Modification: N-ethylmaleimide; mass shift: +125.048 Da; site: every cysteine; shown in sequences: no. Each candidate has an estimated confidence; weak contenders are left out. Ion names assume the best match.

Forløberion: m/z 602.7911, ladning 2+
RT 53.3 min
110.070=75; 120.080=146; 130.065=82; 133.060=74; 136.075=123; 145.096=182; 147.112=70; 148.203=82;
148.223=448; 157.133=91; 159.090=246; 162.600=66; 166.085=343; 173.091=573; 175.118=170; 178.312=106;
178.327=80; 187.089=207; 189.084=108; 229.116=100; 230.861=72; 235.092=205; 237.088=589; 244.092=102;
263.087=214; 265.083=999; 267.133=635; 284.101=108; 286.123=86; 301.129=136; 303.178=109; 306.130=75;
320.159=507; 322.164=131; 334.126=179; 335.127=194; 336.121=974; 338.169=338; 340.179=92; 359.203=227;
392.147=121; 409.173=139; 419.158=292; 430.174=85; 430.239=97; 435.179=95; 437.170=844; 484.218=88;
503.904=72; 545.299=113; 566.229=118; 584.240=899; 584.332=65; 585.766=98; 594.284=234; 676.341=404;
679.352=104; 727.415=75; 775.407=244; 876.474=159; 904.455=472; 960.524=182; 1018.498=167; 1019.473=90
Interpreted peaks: 175.118 y1 +R, 303.178 y2 +Q, 545.299 y4 +EL, 676.341 y5 +M, 775.407 y6 +V, 904.455 y7 +E, 1018.498 y8 +N, 301.129 b2 +WN, 430.174 b3 +E, 284.101 b2-NH3, 594.284 precursor-NH3^2, 159.090 imm. W
Candidate peptides:
  WNEVMELQR (confidence 0.99)
Mods: none; Calculated mass: 1203.5706 Da; Matched intensity: 17%; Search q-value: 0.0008; Measured neutral mass: 1203.568 Da

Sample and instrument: The study covers Yarrowia lipolytica and Rhodotorula toruloides. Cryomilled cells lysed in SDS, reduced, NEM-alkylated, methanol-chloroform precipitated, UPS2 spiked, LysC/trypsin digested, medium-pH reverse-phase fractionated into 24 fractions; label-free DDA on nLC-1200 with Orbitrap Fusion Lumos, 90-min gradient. Recorded for this sample: strain: IFO0880; material: cells; method: label-free data-dependent acquisition, Orbitrap Fusion Lumos. Digested with trypsin. Precursors were fragmented using HCD.